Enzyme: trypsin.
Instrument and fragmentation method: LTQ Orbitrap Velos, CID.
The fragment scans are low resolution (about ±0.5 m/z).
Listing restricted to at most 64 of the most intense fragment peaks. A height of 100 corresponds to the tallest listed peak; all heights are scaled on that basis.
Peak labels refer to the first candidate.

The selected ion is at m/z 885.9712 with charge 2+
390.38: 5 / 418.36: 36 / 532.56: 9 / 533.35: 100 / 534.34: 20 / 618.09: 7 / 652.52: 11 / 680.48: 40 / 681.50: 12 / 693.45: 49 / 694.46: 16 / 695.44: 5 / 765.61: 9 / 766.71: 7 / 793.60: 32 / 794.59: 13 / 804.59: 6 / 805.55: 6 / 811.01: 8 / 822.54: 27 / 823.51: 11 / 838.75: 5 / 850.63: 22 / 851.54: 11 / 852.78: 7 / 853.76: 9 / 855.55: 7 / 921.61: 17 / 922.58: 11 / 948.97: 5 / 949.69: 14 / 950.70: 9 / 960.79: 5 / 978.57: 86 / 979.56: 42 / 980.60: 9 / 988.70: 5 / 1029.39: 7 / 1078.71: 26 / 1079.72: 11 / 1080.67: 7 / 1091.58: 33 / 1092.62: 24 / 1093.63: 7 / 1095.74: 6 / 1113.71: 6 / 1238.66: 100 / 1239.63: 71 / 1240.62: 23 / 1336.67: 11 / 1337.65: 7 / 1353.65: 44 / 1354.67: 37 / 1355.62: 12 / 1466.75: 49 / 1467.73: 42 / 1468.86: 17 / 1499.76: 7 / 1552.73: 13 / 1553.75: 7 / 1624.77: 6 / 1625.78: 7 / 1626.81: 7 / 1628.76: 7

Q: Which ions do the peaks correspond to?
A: 390.38 = a1; 418.36 = b1; 533.35 = b2; 534.34 = b2 isotope; 652.52 = a3; 680.48 = b3; 681.50 = b3 isotope; 693.45 = y6; 694.46 = y6 isotope; 765.61 = a4; 793.60 = b4; 794.59 = b4 isotope; 804.59 = y7-H2O; 805.55 = y7-NH3; 822.54 = y7; 823.51 = y7 isotope; 850.63 = b5; 851.54 = b5 isotope; 921.61 = y8; 922.58 = y8 isotope; 949.69 = b6; 950.70 = b6 isotope; 978.57 = y9; 979.56 = y9 isotope; 1078.71 = b7; 1079.72 = b7 isotope; 1091.58 = y10; 1092.62 = y10 isotope; 1238.66 = y11; 1239.63 = y11 isotope; 1336.67 = y12-NH3 or b10; 1353.65 = y12; 1354.67 = y12 isotope; 1499.76 = b11

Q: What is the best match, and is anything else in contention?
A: [iTRAQ8plex]-LDFIGVEGSNYPR
Match probability: 0.99
Next best: -

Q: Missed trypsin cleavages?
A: No site was missed.

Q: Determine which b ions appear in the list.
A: b1, b2, b3, b4, b5, b6, b7 and b11.

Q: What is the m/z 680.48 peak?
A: mz=680.48; ion=b3; description=the first 3 residues (LDF), charge 1+